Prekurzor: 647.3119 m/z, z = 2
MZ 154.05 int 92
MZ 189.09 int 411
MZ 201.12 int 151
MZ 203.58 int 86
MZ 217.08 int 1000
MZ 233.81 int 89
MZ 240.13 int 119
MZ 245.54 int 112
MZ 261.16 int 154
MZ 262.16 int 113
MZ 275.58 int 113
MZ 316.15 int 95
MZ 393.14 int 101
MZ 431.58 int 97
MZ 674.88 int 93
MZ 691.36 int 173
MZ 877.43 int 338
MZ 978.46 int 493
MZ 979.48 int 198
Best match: SEVTGETSLEKN
Probability correct: 90%
Runners-up: none
PTMs: none | Elemental formula: C52H88N14O24 | Theoretical neutral mass: 1292.6096 Da | Matched intensity: 70% | Observed mass: 1292.609 Da | Peptide ends: one end was not made by the enzyme | Order not fixed by the main ion series: S1-E2, G5-E6, T7-E10, K11-N12
Fragment ions: 189.09 a2, 201.12 int VT, 217.08 b2, 261.16 y2, 316.15 b3, 691.36 y6, 877.43 y8, 978.46 y9

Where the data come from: The specimen is from Mus musculus. Digestion of the proteins employed trypsin. The spectra come from Orbitrap Exploris 480, and fragmentation was by HCD.